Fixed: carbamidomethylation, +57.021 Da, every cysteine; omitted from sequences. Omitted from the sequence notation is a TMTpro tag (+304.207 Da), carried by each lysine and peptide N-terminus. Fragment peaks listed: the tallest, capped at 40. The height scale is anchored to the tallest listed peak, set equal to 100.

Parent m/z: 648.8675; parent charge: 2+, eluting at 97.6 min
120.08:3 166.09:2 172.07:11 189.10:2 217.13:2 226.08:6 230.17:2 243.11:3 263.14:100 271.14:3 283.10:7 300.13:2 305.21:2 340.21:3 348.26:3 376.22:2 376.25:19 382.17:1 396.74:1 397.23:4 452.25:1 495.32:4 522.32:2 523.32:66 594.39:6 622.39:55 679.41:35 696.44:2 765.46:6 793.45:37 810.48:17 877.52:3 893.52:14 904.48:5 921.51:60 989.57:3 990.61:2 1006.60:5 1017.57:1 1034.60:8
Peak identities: imm. F (120.08), y1 (166.09), int(GN) (172.07), int(NQ) (243.11), y2 (263.14), int(VGN) (271.14), int(GNQ) (300.13), tag ion (305.21), a1 (348.26), y3 (376.22), b1 (376.25), a2 (495.32), b2 (523.32), a3 (594.39), b3 (622.39), b4 (679.41), a5 (765.46), b5 (793.45), a6 (893.52), b6-17 (904.48), b6 (921.51), a7 (1006.60), b7-17 (1017.57), b7 (1034.60)
Match: AFVGNQLPF
Certainty: confident, 99%
PTMs: only the fixed ones | Chemical formula: C56[13C]7H94N12[15N]2O15 | Monoisotopic mass: 1295.7199 Da | Precursor mass error: +0.5 ppm | Explained intensity: 88% | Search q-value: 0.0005 | Neutral mass: 1295.720 Da | Peptide ends: one end was not made by the enzyme | Residues the ladder does not order: none

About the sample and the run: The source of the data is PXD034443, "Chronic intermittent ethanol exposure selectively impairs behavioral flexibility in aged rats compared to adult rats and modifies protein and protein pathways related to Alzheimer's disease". Sampled organism(s): Rattus norvegicus. Sample details: material: hippocampus; time: young adult (8 weeks old at start); tmt mix: ethanol gavage and water gavage rats; fraction: 11. The sample was digested using trypsin. Instrument for these spectra: Q Exactive HF.